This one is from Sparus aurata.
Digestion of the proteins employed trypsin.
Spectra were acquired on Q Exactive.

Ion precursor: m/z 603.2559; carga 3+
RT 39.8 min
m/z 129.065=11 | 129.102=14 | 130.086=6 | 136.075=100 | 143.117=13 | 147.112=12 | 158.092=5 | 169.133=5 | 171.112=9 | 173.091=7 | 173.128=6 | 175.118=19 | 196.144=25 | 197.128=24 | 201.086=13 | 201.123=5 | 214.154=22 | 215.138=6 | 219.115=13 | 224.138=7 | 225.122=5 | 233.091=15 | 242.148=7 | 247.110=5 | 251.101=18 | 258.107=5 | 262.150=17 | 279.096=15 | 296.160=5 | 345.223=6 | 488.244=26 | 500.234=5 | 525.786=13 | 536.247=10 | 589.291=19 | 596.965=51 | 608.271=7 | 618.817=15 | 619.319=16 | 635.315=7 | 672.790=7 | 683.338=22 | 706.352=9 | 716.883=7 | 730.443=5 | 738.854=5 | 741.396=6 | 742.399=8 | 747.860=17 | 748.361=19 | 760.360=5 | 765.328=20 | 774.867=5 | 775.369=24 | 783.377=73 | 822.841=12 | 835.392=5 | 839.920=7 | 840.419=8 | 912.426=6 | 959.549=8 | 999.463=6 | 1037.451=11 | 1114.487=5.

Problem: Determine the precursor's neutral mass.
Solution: 1806.746 Da; that is (m/z − 1.00728) times 3.

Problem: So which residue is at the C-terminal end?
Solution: R, that is, arginine.

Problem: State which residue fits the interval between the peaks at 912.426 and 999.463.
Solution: Peak-to-peak difference 87.037; matches serine (S), residue mass 87.032.

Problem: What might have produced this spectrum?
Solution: YDGGAETDSHWTPESR (prob. 99%)

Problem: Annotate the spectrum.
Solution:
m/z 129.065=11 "none" | 129.102=14 "none" | 130.086=6 "none" | 136.075=100 "imm(Y)" | 143.117=13 "none" | 147.112=12 "none" | 158.092=5 "y1-NH3" | 169.133=5 "none" | 171.112=9 "none" | 173.091=7 "none" | 173.128=6 "none" | 175.118=19 "y1" | 196.144=25 "none" | 197.128=24 "none" | 201.086=13 "none" | 201.123=5 "none" | 214.154=22 "none" | 215.138=6 "none" | 219.115=13 "none" | 224.138=7 "none" | 225.122=5 "none" | 233.091=15 "none" | 242.148=7 "none" | 247.110=5 "none" | 251.101=18 "a2" | 258.107=5 "GAE internal" | 262.150=17 "y2" | 279.096=15 "b2" | 296.160=5 "none" | 345.223=6 "none" | 488.244=26 "y4" | 500.234=5 "y8++" | 525.786=13 "none" | 536.247=10 "none" | 589.291=19 "y5" | 596.965=51 "none" | 608.271=7 "y10++" | 618.817=15 "none" | 619.319=16 "none" | 635.315=7 "none" | 672.790=7 "y11++" | 683.338=22 "none" | 706.352=9 "none" | 716.883=7 "none" | 730.443=5 "none" | 738.854=5 "none" | 741.396=6 "none" | 742.399=8 "none" | 747.860=17 "none" | 748.361=19 "none" | 760.360=5 "none" | 765.328=20 "y14++" | 774.867=5 "none" | 775.369=24 "y6" | 783.377=73 "none" | 822.841=12 "y15++" | 835.392=5 "none" | 839.920=7 "none" | 840.419=8 "none" | 912.426=6 "y7" | 959.549=8 "none" | 999.463=6 "y8" | 1037.451=11 "none" | 1114.487=5 "y9".

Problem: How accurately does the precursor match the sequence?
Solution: Taking 603.2554 as the calculated m/z, the error equals +0.7 ppm.